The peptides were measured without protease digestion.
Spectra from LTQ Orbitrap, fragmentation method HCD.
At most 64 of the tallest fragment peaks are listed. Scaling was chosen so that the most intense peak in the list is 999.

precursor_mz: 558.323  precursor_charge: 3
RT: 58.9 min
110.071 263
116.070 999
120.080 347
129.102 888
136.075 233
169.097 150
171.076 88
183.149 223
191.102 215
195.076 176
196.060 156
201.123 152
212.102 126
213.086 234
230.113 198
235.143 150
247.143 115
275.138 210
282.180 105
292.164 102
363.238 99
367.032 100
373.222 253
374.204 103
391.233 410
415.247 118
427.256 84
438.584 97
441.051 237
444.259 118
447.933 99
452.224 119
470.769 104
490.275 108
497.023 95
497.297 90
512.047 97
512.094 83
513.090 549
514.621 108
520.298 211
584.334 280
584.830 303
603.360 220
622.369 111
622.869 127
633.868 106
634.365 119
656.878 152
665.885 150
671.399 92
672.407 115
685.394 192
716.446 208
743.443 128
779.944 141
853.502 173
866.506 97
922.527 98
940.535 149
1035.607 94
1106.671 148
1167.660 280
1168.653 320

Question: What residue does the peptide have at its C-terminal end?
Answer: Proline, written P.

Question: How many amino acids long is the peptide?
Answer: Number of residues: 15.

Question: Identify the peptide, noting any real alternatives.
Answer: KYVPAIAHLIHSLNP
Posterior probability: 99%

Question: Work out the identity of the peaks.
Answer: 116.070 y1 | 230.113 y2 | 292.164 b2 | 391.233 b3 | 672.407 b6 | 743.443 b7 | 497.297 b9 2+ | 1106.671 b10 | 622.369 b11 2+ | 665.885 b12 2+ | 212.102 y2-H2O | 213.086 y2-NH3 | 1167.660 y11-H2O | 1168.653 y11-NH3 | 584.334 y11-H2O 2+ | 584.830 y11-NH3 2+ | 275.138 b2-NH3 | 373.222 b3-H2O | 374.204 b3-NH3 | 656.878 b12-H2O 2+ | 363.238 a3 | 169.097 int PA | 201.123 int SL | 282.180 int PAI | 452.224 int HSLN | 490.275 int PAIAH | 603.360 int PAIAHL | 110.071 H immonium | 136.075 Y immonium | 622.869 b11 2+ M+1

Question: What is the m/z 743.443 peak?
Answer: m/z 743.443: b7, the first 7 residues (KYVPAIA), charge 1+.

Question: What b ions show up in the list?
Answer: b2, b3, b6, b7, b9, b10, b11 and b12.

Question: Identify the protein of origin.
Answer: Probable serine carboxypeptidase CPVL (CPVL, Q9H3G5), residues 208 to 222.